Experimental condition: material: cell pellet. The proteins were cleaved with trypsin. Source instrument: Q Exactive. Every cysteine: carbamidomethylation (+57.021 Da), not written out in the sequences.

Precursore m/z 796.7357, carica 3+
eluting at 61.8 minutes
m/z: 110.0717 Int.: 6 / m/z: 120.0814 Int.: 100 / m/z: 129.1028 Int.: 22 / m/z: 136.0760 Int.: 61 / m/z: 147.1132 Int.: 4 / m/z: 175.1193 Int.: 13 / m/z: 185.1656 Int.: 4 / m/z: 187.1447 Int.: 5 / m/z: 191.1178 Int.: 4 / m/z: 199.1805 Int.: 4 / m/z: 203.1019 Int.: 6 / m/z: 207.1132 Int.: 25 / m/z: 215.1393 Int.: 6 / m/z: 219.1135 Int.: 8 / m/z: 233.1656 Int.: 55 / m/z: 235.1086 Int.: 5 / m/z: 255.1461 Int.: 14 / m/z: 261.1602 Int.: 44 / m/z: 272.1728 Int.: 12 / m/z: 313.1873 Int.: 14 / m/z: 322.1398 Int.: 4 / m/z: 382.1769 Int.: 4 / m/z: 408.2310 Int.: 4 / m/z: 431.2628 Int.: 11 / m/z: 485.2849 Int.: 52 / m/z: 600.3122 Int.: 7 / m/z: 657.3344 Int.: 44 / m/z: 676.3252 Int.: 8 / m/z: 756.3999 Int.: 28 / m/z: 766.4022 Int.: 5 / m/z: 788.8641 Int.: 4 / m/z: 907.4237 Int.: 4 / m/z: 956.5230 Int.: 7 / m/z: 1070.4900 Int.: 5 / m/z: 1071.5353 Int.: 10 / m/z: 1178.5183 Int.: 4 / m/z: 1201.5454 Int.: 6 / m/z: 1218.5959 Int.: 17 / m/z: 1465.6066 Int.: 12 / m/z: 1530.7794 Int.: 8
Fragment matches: 120.0814: imm F | 136.0760: imm Y | 233.1656: a2 | 485.2849: y4 | 657.3344: y6 | 261.1602: b2 | 756.3999: y7 | 207.1132: internal AY-28 | 255.1461: y2-17 | 313.1873: internal PSK | 175.1193: y1 | 272.1728: y2 | 1071.5353: y10 | 219.1135: internal FA | 1530.7794: y14 | 600.3122: y5 | 956.5230: y9 | 235.1086: internal AY | 322.1398: internal AYS | 191.1178: internal FA-28 | 382.1769: internal FAY | 408.2310: b3
Top candidate: FLFAYSEPSKFDTVVGN(deam)NVPR
ID confidence: probable, 95%
Calculated monoisotopic mass: 2387.1798 Da
Error: +2.3 ppm
Matched intensity: 80%
Bonds covered: 11 of 20
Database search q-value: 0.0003
Observed mass: 2387.185 Da